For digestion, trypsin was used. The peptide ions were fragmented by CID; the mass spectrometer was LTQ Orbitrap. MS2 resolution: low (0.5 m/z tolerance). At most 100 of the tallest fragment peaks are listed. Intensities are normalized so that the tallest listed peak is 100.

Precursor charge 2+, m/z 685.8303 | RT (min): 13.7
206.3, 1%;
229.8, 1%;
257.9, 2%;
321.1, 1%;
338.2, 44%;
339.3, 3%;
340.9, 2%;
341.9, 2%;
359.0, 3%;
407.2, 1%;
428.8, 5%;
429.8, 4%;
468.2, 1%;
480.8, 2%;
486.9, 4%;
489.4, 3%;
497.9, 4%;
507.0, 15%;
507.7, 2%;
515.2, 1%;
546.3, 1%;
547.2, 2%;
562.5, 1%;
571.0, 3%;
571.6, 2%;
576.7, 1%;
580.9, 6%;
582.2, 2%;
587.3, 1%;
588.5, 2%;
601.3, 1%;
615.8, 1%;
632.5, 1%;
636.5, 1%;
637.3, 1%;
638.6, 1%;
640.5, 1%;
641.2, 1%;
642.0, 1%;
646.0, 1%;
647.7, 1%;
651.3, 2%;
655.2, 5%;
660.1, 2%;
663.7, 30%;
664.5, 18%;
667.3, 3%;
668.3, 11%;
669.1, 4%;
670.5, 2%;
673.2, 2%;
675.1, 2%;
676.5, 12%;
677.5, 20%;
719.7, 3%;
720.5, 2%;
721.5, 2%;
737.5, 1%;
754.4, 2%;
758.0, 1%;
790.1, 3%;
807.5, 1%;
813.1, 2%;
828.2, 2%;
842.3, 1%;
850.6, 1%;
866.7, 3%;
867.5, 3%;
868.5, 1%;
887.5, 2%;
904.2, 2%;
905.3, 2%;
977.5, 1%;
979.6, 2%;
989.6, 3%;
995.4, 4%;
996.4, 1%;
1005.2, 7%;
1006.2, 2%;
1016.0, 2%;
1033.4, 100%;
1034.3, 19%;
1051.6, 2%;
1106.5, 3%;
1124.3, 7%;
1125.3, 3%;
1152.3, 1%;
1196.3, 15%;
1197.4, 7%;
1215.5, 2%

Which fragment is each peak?
338.2 y2 | 507.0 y7^2 | 359.0 b3 | 486.9 b4 | 790.1 b6 | 904.2 b7 | 1033.4 b8 | 1196.3 b9 | 995.4 y7-17 | 1124.3 y8-17 | 676.5 p-18^2 | 677.5 p-17^2 | 905.3 b7 iso1 | 996.4 y7-17 iso1 | 1034.3 b8 iso1 | 1125.3 y8-17 iso1 | 1197.4 b9 iso1

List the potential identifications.
TQEQFRNEYR [0.99]

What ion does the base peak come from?
The annotation at m/z 1033.4 is b8, which stands for the first 8 residues (TQEQFRNE), charge 1+.

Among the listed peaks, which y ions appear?
y2 and y7.

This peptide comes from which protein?
Chromosomal replication initiator protein DnaA (dnaA, A0A2T5IIL0), residues 193 to 202.